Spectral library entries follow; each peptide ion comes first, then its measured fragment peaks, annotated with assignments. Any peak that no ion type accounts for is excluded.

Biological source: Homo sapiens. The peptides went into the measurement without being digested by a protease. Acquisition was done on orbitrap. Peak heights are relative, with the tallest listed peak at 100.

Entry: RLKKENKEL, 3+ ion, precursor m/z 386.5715
picco 84.04: 5 [imm. E-H2O],
picco 84.08: 32 [imm. K-NH3],
picco 86.10: 67 [imm. L/I],
picco 102.05: 7 [imm. E],
picco 112.09: 3 [imm. R-NH3],
picco 132.10: 23 [y1],
picco 242.20: 4 [a2],
picco 243.13: 8 [y2-H2O],
picco 270.19: 6 [b2],
picco 328.22: 5 [b5++],
picco 372.19: 4 [internal KEN],
picco 380.71: 2 [y6++],
picco 380.90: 2 [precursor-NH3+++],
picco 398.29: 18 [b3],
picco 500.29: 2 [internal KKEN],
picco 501.23: 5 [internal ENKE],
picco 503.28: 3 [y4],
picco 526.38: 21 [b4],
picco 637.41: 6 [b5-H2O],
picco 655.42: 4 [b5],
picco 752.43: 9 [b6-NH3],
picco 769.47: 7 [b6],
picco 880.53: 16 [b7-NH3],
picco 897.56: 49 [b7],
picco 998.60: 16 [a8],
picco 1008.59: 43 [b8-H2O],
picco 1009.58: 4 [b8-NH3],
picco 1026.60: 56 [b8],
picco 1157.70: 100 [precursor]
Confidence: 99%

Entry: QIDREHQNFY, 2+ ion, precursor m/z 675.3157
picco 101.07: 16 [a1],
picco 110.07: 15 [imm. H],
picco 120.08: 19 [imm. F],
picco 136.08: 72 [imm. Y],
picco 182.08: 28 [y1],
picco 214.15: 12 [a2],
picco 234.12: 12 [internal NF-CO],
picco 262.12: 9 [internal NF],
picco 329.15: 8 [y2],
picco 445.22: 12 [b7-H2O++],
picco 445.71: 16 [b7-NH3++],
picco 502.24: 25 [b8-H2O++],
picco 642.32: 7 [b5],
picco 751.38: 10 [a6],
picco 762.35: 21 [b6-NH3],
picco 779.38: 50 [b6],
picco 907.43: 53 [b7],
picco 1004.44: 100 [b8-NH3],
picco 1108.48: 15 [y8],
picco 1151.52: 29 [b9-NH3]
Confidence: 99%

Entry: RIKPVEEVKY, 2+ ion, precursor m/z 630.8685
picco 102.05: 4 [imm. E],
picco 112.09: 2 [imm. R-NH3],
picco 136.08: 7 [imm. Y],
picco 169.13: 5 [internal PV-CO],
picco 182.08: 4 [y1],
picco 197.13: 3 [internal PV],
picco 226.15: 2 [internal KP],
picco 228.17: 11 [internal VK],
picco 270.19: 3 [b2],
picco 293.15: 5 [y2-NH3],
picco 310.18: 30 [y2],
picco 362.23: 2 [b6++],
picco 398.29: 10 [b3],
picco 409.24: 5 [y3],
picco 455.22: 3 [internal PVEE],
picco 554.28: 2 [internal PVEEV],
picco 566.41: 3 [a5],
picco 594.41: 7 [b5],
picco 621.86: 5 [precursor-H2O++],
picco 622.35: 4 [precursor-NH3++],
picco 723.45: 17 [b6],
picco 824.49: 10 [a7],
picco 834.49: 4 [b7-H2O],
picco 835.47: 3 [b7-NH3],
picco 852.49: 98 [b7],
picco 923.57: 85 [a8],
picco 933.55: 2 [b8-H2O],
picco 951.56: 100 [b8],
picco 1079.66: 28 [b9],
picco 1260.73: 87 [precursor]
Confidence: 99%

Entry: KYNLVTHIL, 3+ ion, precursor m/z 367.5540
picco 84.08: 49 [imm. K-NH3],
picco 86.10: 100 [imm. L/I],
picco 101.11: 4 [a1],
picco 110.07: 16 [imm. H],
picco 132.10: 3 [y1],
picco 136.08: 18 [imm. Y],
picco 274.15: 7 [b2-H2O],
picco 292.16: 3 [b2],
picco 320.17: 7 [internal VTH-H2O],
picco 334.19: 5 [internal THI-H2O],
picco 338.18: 17 [internal VTH],
picco 352.20: 52 [internal THI],
picco 382.24: 10 [y3],
picco 388.20: 11 [b3-H2O],
picco 389.18: 27 [b3-NH3],
picco 391.20: 7 [internal YNL],
picco 406.21: 30 [b3],
picco 451.27: 5 [internal LVTH],
picco 483.29: 39 [y4],
picco 491.30: 20 [a4],
picco 501.28: 6 [b4-H2O],
picco 502.27: 21 [b4-NH3],
picco 519.29: 38 [b4],
picco 582.36: 5 [y5],
picco 1100.64: 27 [precursor]
Confidence: 99%

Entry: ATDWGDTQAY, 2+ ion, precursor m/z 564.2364
picco 84.05: 18 [imm. Q-NH3],
picco 136.08: 79 [imm. Y],
picco 145.10: 6 [a2],
picco 155.08: 8 [b2-H2O],
picco 159.09: 14 [imm. W],
picco 173.09: 7 [b2],
picco 182.08: 100 [y1],
picco 212.10: 3 [internal TQ-H2O],
picco 230.11: 11 [internal TQ],
picco 253.12: 18 [y2],
picco 270.11: 11 [b3-H2O],
picco 274.12: 5 [internal DW-CO],
picco 288.12: 8 [b3],
picco 301.15: 3 [internal TQA],
picco 302.11: 3 [internal DW],
picco 359.13: 9 [internal DWG],
picco 363.17: 3 [y3-H2O],
picco 446.20: 4 [a4],
picco 474.20: 3 [b4],
picco 531.22: 3 [b5],
picco 646.25: 8 [b6],
picco 729.28: 9 [b7-H2O],
picco 747.30: 4 [b7]
Confidence: 99%